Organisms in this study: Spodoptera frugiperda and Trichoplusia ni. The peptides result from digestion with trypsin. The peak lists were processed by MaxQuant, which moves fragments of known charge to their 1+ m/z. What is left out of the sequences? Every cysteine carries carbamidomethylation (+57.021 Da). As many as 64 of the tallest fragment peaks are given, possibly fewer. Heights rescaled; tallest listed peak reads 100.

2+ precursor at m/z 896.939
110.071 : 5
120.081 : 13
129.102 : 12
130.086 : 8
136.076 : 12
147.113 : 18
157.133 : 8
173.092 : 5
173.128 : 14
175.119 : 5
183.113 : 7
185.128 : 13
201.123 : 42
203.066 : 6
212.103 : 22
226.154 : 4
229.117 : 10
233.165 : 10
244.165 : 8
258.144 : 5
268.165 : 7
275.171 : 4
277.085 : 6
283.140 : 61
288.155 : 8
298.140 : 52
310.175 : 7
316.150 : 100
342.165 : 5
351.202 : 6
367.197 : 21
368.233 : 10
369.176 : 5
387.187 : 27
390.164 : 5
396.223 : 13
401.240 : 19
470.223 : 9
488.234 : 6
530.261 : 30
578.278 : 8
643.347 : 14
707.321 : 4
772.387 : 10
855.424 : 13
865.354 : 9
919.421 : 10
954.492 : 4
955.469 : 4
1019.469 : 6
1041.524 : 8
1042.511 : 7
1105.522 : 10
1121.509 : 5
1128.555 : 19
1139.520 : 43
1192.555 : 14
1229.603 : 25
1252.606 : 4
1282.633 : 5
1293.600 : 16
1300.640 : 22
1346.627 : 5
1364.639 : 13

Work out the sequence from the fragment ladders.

The 2+ precursor at m/z 896.939 corresponds to a neutral mass of 1791.863 Da.

Beginning at water plus a proton (19.018), read the y ions from the C-terminus:
y1 147.113: +128.095 = K
y2 310.175: +163.062 = Y
y3 367.197: +57.022 = G
y4 530.261: +163.064 = Y
y5 643.347: +113.086 = L/I
y6 772.387: +129.040 = E
y7 919.421: +147.034 = M(+15.99)
y9 1105.522: +186.101 = a gap (could be S + V, in either order)
y10 1192.555: +87.033 = S
y11 1293.600: +101.045 = T
y12 1364.639: +71.039 = A
What remains between the final y ion and the whole peptide (MH+)? 428.23 = residues not identified by this step

From the N-terminus, the b series, with one proton (1.007) as its origin:
b2 201.123: +200.116 = a gap (could be L/I + S, or T + V, in either order)
b3 316.150: +115.027 = D

The complement of y 1364.639 lies 113.09 from b 316.150: L/I

Result: {200.116}DLATS{186.101}M[Oxidation]ELYGYK, incomplete where a mass is shown. L stands for leucine or isoleucine, which have the same mass.

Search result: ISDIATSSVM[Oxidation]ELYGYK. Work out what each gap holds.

Gap 200.116 -> IS (200.116)
Gap 186.101 -> SV (186.100)
Calculated mass 1791.860 Da; observed 1791.863 Da.

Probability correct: 0.99
Ions assigned: y1-H2O at 129.102 | y1-NH3 at 130.086 | immonium Y at 136.076 | y1 at 147.113 | internal IA-CO at 157.133 | internal AT at 173.092 | a2 at 173.128 | b2-H2O at 183.113 | internal IA at 185.128 | b2 at 201.123 | internal SD at 203.066 | internal DI at 229.117 | internal M[Oxidation]E at 277.085 | a3 at 288.155 | b3-H2O at 298.140 | y2 at 310.175 | b3 at 316.150 | y3 at 367.197 | internal SDIA at 387.187 | y4 at 530.261 | y5 at 643.347 | y6 at 772.387 | y7-CH4SO at 855.424 | y7 at 919.421 | y8-CH4SO at 954.492 | y9-CH4SO at 1041.524 | y9 at 1105.522 | y10-CH4SO at 1128.555 | y10 at 1192.555 | y11-CH4SO at 1229.603 | y11 at 1293.600 | y12-CH4SO at 1300.640 | y12-H2O at 1346.627 | y12 at 1364.639